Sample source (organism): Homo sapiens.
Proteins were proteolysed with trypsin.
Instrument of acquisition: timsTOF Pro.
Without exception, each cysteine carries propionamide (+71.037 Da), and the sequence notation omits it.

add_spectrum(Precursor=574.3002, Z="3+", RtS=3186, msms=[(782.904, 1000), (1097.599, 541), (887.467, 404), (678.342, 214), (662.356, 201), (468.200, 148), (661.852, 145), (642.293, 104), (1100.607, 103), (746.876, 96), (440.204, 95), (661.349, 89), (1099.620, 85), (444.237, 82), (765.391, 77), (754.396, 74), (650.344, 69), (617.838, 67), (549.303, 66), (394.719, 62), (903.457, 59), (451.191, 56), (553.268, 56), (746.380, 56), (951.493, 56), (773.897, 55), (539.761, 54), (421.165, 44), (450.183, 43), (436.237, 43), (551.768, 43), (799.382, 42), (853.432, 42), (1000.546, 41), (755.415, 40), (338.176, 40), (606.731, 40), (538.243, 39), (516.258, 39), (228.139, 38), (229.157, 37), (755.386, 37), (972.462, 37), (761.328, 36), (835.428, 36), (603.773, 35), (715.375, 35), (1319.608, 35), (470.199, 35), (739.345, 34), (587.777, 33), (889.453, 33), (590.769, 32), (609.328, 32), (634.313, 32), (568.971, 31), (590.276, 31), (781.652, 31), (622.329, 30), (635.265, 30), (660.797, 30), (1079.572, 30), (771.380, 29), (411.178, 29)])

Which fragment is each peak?
229.16 [y2-NH3+] | 411.18 [internal-WSH] | 444.24 [y7++] | 468.20 [internal-GWSH] | 549.30 [y9++] | 609.33 [y10-NH3++] | 617.84 [y10++] | 642.29 [internal-PQCEI] | 661.35 [y11++] | 662.36 [y5+] | 739.35 [internal-PLPQCE] | 754.40 [y12++] | 773.90 [y13-H2O++] | 782.90 [y13++] | 887.47 [y7+] | 1000.55 [y8+] | 1079.57 [y9-H2O+] | 1097.60 [y9+]

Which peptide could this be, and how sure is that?
GVGWSHPLPQCEIVK (0.99)

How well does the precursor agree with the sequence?
From the calculated m/z, 574.2995, an error of +1.2 ppm follows.

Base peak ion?
m/z 782.904 is labelled y13++, which refers to the last 13 residues (GWSHPLPQCEIVK), charge 2+.

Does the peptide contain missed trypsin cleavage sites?
The peptide contains none.

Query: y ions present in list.
y5, y7, y8, y9, y10, y11, y12 and y13.